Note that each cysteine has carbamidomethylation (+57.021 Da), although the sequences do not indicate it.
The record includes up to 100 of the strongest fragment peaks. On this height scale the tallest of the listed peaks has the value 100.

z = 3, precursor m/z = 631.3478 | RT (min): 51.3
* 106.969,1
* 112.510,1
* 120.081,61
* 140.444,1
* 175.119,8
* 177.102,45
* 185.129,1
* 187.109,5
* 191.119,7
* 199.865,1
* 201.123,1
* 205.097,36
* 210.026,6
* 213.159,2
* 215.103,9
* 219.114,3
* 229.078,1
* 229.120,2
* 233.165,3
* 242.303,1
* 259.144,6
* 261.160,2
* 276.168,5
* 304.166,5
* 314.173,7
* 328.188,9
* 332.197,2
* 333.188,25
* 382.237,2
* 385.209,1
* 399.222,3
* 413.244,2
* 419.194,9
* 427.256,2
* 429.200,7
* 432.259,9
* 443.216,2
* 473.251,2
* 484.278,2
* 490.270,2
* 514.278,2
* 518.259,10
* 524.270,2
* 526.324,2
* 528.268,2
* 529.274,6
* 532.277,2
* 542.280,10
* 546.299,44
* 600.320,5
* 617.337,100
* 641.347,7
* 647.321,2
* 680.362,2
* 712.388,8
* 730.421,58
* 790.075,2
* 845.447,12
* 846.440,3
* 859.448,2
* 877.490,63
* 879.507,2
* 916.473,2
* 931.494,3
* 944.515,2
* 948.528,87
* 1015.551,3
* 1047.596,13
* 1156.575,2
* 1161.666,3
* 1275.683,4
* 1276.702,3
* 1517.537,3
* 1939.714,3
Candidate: GFVDVVDLVAFLANVGTR
Posterior probability: 99%
Competing matches: none
Modifications: none; Calculated monoisotopic mass: 1891.0203 Da; Share of listed intensity explained: 89%; Source protein: CBS domain containing protein (ACA1_077280, L8GM13); Species: Acanthamoeba castellanii
Fragment matches: 617.337 = b6 | 948.528 = y9 | 877.490 = y8 | 120.081 = imm(F) | 730.421 = y7 | 177.102 = a2 | 546.299 = y5 | 205.097 = b2 | 333.188 = y3 | 1047.596 = y10 | 845.447 = b8 | 518.259 = b5 | 215.103 = int(VD) | 432.259 = y4 | 328.188 = int(VDL) | 419.194 = b4 | 175.119 = y1 | 429.200 = int(DVVD) | 314.173 = int(VDV) | 191.119 = int(AF-CO) | 529.274 = y5-NH3 | 259.144 = y2-NH3 | 304.166 = b3 | 600.320 = y6-NH3 | 276.168 = y2 | 187.109 = int(VD-CO) | 1275.683 = b12 | 931.494 = y9-NH3 | 1015.551 = b10 | 399.222 = int(DLVA) | 233.165 = int(FL-CO) | 219.114 = int(AF) | 944.515 = b9 | 332.197 = int(AFL) | 427.256 = int(VVDL) | 490.270 = a5 | 261.160 = int(FL) | 229.120 = int(DL) | 213.159 = int(LV) | 201.123 = int(DL-CO) | 185.129 = int(LA)

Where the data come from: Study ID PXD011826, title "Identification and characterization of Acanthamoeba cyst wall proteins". The sample is from Acanthamoeba castellanii str. Neff. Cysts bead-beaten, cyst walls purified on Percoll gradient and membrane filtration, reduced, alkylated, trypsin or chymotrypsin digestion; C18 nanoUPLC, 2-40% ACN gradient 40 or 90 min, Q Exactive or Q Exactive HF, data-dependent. Experimental condition: strain: Neff; material: purified mature cyst walls. Protease: trypsin.